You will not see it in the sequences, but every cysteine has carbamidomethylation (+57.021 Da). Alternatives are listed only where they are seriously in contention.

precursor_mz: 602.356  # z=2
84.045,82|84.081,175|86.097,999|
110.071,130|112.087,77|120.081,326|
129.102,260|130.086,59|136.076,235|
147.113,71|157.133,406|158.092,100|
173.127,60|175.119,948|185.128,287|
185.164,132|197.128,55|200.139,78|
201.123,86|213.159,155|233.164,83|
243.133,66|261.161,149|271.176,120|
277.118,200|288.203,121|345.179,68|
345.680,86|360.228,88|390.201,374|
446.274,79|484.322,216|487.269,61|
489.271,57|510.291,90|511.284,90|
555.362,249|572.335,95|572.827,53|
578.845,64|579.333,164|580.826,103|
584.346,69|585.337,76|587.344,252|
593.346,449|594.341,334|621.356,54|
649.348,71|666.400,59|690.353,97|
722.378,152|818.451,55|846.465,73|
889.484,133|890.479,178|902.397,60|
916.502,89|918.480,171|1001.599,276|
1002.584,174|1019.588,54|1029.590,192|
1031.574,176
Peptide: AILSLEAPVLR with a sodium ion in place of a proton (+21.982 Da) (unlocalised) - 90%
Protein match: Pyruvate dehydrogenase (E1 subunit beta) (BATR1942_05065, A0ABN3ZBK5)
Neutral mass: 1202.697 Da
Labelled peaks: 86.097 is immonium L/I, 112.087 is immonium R-NH3, 157.133 is a(2), 158.092 is y(1)-NH3, 173.127 is internal LS-CO, 175.119 is y(1), 185.128 is b(2), 185.164 is internal VL-CO, 197.128 is internal PV, 201.123 is internal LS, 213.159 is internal VL, 271.176 is y(2)-NH3, 288.203 is y(2), 345.179 is y(6)-NH3(2+), 484.322 is y(4), 510.291 is y(9)(2+), 555.362 is y(5), 593.346 is precursor-H2O(2+), 621.356 is a(6), 649.348 is b(6), 889.484 is y(8)-NH3, 916.502 is b(9), 1001.599 is a(10), 1019.588 is y(9), 1029.590 is b(10)

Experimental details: Sample: Bacillus atrophaeus ATCC 9372. Sample details: strain: ATCC 9372; material: spores; extract: SDS-PAGE single band, trypsin digest. Proteins were proteolysed with trypsin. The peptides were measured on Q Exactive HF.